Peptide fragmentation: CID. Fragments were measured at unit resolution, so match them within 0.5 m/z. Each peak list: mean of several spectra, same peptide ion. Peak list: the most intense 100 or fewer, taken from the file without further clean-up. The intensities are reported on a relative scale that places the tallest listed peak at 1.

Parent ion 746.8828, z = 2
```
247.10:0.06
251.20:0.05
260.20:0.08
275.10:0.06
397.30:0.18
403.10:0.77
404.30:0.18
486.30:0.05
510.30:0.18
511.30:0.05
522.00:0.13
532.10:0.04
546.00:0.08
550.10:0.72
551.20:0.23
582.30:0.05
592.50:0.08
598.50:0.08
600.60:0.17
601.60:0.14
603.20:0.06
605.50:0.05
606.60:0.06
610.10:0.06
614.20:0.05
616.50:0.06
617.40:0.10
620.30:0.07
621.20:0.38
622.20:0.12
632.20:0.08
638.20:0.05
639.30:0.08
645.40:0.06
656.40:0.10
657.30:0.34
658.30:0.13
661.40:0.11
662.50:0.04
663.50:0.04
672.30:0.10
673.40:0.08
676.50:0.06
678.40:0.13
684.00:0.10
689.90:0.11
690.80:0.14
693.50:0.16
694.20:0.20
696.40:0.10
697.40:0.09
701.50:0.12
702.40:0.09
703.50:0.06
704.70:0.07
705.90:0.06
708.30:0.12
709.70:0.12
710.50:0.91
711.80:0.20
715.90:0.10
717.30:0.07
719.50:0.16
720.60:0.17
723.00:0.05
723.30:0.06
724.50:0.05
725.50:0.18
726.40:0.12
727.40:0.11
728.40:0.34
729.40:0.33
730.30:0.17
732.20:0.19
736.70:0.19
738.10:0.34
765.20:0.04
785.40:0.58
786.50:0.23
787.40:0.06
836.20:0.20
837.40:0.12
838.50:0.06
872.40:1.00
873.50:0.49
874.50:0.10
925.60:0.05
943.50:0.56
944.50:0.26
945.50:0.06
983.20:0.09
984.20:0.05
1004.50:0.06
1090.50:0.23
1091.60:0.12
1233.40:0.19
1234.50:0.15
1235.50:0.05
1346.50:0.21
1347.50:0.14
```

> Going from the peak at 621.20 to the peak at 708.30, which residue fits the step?
The interval measures 87.10 and matches serine (S), residue mass 87.03.

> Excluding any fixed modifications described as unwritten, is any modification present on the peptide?
Yes, it carries cyclisation to pyroglutamate on Q1.

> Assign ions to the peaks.
260.20 [y2 +IK] | 397.30 [y3 +H] | 510.30 [y4 +L] | 657.30 [y5 +F] | 728.40 [y6 +A] | 785.40 [y7 +G] | 872.40 [y8 +S] | 943.50 [y9 +A] | 1090.50 [y10 +F] | 546.00 [y10^2+] | 275.10 [b2 +Q(pyro)Y] | 403.10 [b3 +Q] | 550.10 [b4 +F] | 621.20 [b5 +A] | 708.30 [b6 +S] | 765.20 [b7 +G] | 836.20 [b8 +A] | 983.20 [b9 +F] | 1233.40 [b11 +LH] | 1346.50 [b12 +I] | 639.30 [y5-H2O] | 532.10 [b4-H2O] | 603.20 [b5-H2O] | 247.10 [a2] | 738.10 [p-H2O^2+] | 404.30 [b3 13C] | 511.30 [y4 13C] | 551.20 [b4 13C] | 622.20 [b5 13C] | 658.30 [y5 13C] | 786.50 [y7 13C] | 873.50 [y8 13C] | 944.50 [y9 13C] | 984.20 [b9 13C] | 1091.60 [y10 13C] | 1234.50 [b11 13C] | 1347.50 [b12 13C]

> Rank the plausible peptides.
Q(pyro)YQFASGAFLHIK - high, 99%

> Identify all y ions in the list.
y2, y3, y4, y5, y6, y7, y8, y9 and y10.